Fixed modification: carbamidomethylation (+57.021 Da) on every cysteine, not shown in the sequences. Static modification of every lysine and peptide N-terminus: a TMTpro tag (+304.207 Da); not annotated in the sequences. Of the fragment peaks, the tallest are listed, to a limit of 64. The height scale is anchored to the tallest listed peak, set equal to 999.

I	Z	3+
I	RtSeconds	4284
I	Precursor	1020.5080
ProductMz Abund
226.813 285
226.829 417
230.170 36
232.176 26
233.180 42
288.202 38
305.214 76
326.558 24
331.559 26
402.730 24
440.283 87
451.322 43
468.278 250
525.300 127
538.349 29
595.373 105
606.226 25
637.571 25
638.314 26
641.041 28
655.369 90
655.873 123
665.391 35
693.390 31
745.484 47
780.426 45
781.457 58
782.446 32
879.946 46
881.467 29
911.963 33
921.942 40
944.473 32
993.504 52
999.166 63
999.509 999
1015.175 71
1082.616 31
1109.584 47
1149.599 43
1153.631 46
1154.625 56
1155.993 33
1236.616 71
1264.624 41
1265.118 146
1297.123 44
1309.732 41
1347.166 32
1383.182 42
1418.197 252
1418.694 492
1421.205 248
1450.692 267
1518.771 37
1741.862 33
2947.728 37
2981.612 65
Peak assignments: y1 = 451.322; y2 = 538.349; y3 = 595.373; y4 = 781.457; y7 = 1153.631; y8 = 1309.732; y8 2+ = 655.369; b1 = 468.278; b2 = 525.300; b4 = 693.390; b5 = 780.426; b6 = 881.467; b8 = 1109.584; a1 = 440.283; a4 = 665.391; intact tag = 305.214; y8 2+ isotope = 655.873; y7 isotope = 1154.625
Possible peptides:
1. YGPASTVEESM(ox)YDRPFQWGSK 0.99
Formula: C125[13C]14H205N29[15N]4O42S; Error: +1.0 ppm; Matched intensity: 23%; Cleavages seen: 12 of 20; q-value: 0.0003; Protein match: cytochrome-c oxidase (fixN, Q6MK05); Protein positions: 568-588; Taxon: Bdellovibrio bacteriovorus; Precursor neutral mass: 3058.502 Da; Order not fixed by the main ion series: P3-A4, V7-E8, E9-D13, P15-Q17

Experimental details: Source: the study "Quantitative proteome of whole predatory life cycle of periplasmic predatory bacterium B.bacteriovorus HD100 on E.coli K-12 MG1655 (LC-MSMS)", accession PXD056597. The biological source of the sample is Bdellovibrio bacteriovorus HD100. Sample details: strain: HD100 and K-12 MG1655; material: cell pellet; genotype: wild type; medium: Ca/HEPES buffer. Protease used: trypsin. What were the spectra measured on? Orbitrap Fusion Lumos.